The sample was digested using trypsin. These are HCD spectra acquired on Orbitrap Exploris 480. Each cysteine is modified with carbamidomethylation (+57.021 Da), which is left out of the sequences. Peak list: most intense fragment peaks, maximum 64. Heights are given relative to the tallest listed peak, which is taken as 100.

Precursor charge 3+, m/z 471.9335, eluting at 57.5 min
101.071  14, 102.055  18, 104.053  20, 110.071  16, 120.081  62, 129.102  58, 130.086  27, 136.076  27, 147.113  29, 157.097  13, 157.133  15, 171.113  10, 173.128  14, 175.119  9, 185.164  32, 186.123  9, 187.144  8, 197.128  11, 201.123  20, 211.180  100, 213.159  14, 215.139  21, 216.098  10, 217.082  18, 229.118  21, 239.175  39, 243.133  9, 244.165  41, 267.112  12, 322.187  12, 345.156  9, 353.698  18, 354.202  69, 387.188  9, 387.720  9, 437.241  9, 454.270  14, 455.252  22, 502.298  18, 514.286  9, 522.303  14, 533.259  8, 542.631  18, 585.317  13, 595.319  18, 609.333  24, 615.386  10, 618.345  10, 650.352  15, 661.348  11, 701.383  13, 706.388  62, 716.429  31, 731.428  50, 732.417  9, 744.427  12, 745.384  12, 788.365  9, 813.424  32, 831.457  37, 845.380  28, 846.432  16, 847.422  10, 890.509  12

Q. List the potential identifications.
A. TTALHAIPSYAIR [near certain, 99%]

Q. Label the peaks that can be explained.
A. 706.388 -> y6; 136.076 -> Imm-Y; 609.333 -> y5; 595.319 -> b6; 353.698 -> y6++; 110.071 -> Imm-H; 522.303 -> y4; 890.509 -> y8; 175.119 -> y1; 514.286 -> y9++; 437.241 -> y8-NH3++

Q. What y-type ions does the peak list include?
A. y1, y4, y5, y6, y8 and y9.